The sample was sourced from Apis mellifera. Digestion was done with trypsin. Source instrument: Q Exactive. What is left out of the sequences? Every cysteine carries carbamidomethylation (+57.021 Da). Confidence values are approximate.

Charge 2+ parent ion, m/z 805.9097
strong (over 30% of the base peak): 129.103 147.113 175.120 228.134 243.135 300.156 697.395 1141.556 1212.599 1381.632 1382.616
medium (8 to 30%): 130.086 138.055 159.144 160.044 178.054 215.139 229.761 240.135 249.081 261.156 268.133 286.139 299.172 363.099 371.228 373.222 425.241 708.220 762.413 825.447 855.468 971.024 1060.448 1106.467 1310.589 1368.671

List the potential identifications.
IEGVAGNDASPNLTPR 0.99

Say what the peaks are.
175.120 → y(1)
373.222 → y(3)
697.395 → y(6)
855.468 → y(8)
1141.556 → y(11)
1212.599 → y(12)
1368.671 → y(14)
243.135 → b(2)
300.156 → b(3)
215.139 → a(2)
228.134 → int NL
286.139 → int EGV

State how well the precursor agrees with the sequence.
Theoretical m/z = 805.9103, thus error = -0.7 ppm.

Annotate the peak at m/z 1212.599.
m/z 1212.599, ion y(12), the last 12 residues (AGNDASPNLTPR), charge 1+.